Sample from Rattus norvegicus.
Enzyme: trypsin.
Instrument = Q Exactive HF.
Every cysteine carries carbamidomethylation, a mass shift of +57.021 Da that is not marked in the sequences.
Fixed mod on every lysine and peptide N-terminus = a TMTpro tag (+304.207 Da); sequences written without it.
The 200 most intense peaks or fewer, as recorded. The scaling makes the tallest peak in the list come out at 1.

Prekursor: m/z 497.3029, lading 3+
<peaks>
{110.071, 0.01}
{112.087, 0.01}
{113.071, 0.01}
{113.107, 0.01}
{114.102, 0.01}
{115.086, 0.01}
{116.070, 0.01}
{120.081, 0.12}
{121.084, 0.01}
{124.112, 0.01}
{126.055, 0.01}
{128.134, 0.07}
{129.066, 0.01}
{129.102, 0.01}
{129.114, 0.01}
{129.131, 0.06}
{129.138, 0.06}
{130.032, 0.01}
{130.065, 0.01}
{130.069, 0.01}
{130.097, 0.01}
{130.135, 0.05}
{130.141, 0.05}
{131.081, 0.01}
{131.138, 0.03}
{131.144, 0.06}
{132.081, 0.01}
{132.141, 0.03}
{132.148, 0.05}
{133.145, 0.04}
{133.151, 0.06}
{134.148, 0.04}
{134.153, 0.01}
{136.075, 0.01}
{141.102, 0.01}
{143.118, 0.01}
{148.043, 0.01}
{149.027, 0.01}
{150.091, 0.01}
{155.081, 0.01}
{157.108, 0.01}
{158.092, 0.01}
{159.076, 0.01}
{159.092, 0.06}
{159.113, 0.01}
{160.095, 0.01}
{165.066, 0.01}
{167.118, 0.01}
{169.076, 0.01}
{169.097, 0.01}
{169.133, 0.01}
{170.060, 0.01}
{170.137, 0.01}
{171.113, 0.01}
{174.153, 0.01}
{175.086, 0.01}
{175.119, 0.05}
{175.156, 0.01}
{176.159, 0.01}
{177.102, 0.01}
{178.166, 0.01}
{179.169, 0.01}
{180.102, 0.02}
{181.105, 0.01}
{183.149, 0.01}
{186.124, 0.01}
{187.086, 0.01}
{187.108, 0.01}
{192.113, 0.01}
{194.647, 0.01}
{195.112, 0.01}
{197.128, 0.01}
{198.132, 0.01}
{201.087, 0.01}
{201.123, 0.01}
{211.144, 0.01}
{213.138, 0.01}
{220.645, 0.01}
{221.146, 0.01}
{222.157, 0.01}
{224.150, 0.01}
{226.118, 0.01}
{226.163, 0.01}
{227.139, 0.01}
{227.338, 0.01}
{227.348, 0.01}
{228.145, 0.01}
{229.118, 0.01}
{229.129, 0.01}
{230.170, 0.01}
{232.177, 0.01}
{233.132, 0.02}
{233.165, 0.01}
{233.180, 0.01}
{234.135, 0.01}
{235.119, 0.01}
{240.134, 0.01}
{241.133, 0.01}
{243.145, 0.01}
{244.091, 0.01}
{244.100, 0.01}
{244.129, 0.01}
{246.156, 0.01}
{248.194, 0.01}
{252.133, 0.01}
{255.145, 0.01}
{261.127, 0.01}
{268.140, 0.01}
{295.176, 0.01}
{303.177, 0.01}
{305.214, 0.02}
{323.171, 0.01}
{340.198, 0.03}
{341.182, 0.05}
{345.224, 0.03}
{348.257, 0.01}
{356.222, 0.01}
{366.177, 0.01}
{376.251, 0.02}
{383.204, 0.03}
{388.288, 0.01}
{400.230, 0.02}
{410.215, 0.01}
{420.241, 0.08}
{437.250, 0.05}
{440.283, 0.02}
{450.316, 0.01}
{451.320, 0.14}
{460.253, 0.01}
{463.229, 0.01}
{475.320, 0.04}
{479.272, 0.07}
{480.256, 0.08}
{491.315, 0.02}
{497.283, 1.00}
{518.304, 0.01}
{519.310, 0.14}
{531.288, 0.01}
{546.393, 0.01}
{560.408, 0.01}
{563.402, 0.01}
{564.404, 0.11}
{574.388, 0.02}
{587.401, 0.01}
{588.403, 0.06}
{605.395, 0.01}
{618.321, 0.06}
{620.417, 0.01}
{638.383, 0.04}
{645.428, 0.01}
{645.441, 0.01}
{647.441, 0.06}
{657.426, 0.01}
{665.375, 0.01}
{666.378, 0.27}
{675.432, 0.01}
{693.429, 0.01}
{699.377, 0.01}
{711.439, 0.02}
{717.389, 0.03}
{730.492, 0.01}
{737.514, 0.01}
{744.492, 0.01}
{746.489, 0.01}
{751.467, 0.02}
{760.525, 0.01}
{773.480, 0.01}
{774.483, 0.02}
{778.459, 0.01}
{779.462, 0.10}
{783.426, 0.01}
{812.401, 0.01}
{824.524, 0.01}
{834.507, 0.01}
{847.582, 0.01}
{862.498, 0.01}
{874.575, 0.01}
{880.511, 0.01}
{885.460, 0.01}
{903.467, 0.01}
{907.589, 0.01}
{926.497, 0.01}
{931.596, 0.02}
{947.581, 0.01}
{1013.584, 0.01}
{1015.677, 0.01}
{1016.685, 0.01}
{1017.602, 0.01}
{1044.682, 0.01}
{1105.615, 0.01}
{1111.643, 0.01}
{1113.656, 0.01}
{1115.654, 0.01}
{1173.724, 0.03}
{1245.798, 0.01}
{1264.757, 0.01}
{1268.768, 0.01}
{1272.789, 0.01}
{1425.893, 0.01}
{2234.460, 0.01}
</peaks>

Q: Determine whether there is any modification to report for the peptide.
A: Yes. To be listed: oxidation on M5.

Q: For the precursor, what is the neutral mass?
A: A neutral mass of 1488.887 Da follows from (m/z − 1.00728) × 3.

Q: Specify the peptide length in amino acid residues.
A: Peptide length = 7 residues.

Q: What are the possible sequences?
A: DVFLM[+15.9949]LK [0.99]

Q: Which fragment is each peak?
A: 120.081 imm. F, 121.084 imm. F+i, 128.134 reporter, 129.131 reporter, 129.138 reporter, 130.135 reporter, 130.141 reporter, 131.138 reporter, 131.144 reporter, 132.141 reporter, 132.148 reporter, 133.145 reporter, 133.151 reporter, 134.148 reporter, 134.153 reporter, 226.163 y1²⁺, 233.132 internal LM[+15.9949]-CO, 234.135 internal LM[+15.9949]-CO+i, 261.127 internal LM[+15.9949], 305.214 cleaved tag, 356.222 y3²⁺, 420.241 b1, 451.320 y1, 491.315 a2, 519.310 b2, 546.393 y2-H2O, 564.404 y2, 638.383 a3, 647.441 y3-CH4SO, 666.378 b3, 693.429 y3-H2O, 711.439 y3, 751.467 a4, 760.525 y4-CH4SO, 779.462 b4, 824.524 y4, 862.498 b5-CH4SO, 907.589 y5-CH4SO, 926.497 b5

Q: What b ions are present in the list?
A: b1, b2, b3, b4 and b5.

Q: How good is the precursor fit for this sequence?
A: Referenced to the computed m/z of 497.3030, the error is -0.2 ppm.